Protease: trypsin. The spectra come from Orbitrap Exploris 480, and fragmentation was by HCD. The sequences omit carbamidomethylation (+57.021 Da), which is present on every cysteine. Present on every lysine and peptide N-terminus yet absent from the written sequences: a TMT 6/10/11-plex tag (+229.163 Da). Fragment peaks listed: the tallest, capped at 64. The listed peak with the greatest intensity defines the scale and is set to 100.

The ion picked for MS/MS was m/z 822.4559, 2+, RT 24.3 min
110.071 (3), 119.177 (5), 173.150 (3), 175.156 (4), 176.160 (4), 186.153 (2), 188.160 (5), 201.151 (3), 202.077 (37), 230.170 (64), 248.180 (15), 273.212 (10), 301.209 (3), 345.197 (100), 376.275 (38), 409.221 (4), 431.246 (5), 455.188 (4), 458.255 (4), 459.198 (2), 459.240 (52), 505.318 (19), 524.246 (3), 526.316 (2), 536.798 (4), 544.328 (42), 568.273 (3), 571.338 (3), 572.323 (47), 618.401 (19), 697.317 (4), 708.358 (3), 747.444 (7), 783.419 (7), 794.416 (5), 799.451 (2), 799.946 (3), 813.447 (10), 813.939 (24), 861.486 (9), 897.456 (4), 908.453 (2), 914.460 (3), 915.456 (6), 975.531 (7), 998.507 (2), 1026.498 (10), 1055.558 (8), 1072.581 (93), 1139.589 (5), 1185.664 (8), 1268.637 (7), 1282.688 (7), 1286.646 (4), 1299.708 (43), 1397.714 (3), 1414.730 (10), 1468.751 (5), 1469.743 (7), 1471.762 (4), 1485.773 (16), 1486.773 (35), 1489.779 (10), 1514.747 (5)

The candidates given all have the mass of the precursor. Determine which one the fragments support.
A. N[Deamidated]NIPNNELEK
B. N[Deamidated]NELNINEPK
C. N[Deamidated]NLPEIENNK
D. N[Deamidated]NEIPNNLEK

Answer A: N[Deamidated]NIPNNELEK. Counting the matched b and y ions gives 19 for A, 6 for B, 10 for C and 10 for D.

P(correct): 99%
Assigned peaks:
m/z 230.170: cleaved tag
m/z 345.197: b1
m/z 376.275: y1
m/z 431.246: y5^2+
m/z 455.188: int(PNNE)
m/z 459.240: b2
m/z 505.318: y2
m/z 536.798: y7^2+
m/z 544.328: a3
m/z 568.273: int(PNNEL)
m/z 572.323: b3
m/z 618.401: y3
m/z 697.317: int(PNNELE)
m/z 747.444: y4
m/z 783.419: b5
m/z 813.447: prec-H2O^2+
m/z 813.939: prec-NH3^2+
m/z 861.486: y5
m/z 897.456: b6
m/z 975.531: y6
m/z 998.507: a7
m/z 1026.498: b7
m/z 1055.558: y7-NH3
m/z 1072.581: y7
m/z 1139.589: b8
m/z 1185.664: y8
m/z 1268.637: b9
m/z 1282.688: y9-NH3
m/z 1299.708: y9